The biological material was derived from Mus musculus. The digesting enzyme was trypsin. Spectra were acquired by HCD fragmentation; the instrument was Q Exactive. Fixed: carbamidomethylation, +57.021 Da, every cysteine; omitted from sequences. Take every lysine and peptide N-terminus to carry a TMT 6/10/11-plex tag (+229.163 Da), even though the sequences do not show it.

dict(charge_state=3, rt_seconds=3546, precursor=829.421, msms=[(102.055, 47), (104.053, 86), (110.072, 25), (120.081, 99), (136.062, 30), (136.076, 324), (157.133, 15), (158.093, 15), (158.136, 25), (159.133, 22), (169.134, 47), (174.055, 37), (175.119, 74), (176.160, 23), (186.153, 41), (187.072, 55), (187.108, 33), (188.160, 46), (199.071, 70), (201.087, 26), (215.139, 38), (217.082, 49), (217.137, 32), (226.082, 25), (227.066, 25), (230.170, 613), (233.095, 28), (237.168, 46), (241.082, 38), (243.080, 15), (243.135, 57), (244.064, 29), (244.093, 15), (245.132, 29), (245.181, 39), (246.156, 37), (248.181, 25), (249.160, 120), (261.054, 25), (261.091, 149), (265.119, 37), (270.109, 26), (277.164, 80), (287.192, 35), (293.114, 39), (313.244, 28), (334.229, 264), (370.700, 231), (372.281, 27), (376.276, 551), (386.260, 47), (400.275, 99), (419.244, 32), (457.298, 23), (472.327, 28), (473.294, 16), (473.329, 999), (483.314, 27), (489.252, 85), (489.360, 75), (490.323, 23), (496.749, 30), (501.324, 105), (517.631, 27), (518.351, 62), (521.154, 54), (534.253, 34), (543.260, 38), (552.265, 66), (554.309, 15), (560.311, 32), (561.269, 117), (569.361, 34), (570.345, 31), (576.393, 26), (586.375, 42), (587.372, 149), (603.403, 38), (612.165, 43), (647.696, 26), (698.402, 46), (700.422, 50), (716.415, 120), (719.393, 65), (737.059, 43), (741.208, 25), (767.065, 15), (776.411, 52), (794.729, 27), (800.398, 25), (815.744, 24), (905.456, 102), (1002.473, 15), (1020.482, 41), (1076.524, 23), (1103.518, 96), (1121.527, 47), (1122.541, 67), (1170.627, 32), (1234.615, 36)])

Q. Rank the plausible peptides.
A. GITW[Dioxidation]GEDTLMEYLENPK, 90%

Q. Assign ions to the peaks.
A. immonium E at 102.055, immonium M at 104.053, immonium Y at 136.076, internal GE at 187.072, internal DT-H2O at 199.071, internal IT at 215.139, internal DT at 217.082, internal LM-CO at 217.137, internal EN-H2O at 226.082, intact tag at 230.170, internal ME-CO at 233.095, y2²⁺ at 237.168, internal ME-H2O at 243.080, internal LE at 243.135, internal EN at 244.093, internal LM at 245.132, internal ME at 261.091, internal EY-CO at 265.119, b1 at 287.192, internal EY at 293.114, a2 at 372.281, y1 at 376.276, b2 at 400.275, y2 at 473.329, b3-H2O at 483.314, b3 at 501.324, y3-H2O at 569.361, y3-NH3 at 570.345, y3 at 587.372, y4-H2O at 698.402, y4 at 716.415, b4 at 719.393, b5 at 776.411, b6 at 905.456, b7-H2O at 1002.473, b7 at 1020.482, b8-H2O at 1103.518, b8 at 1121.527, b9 at 1234.615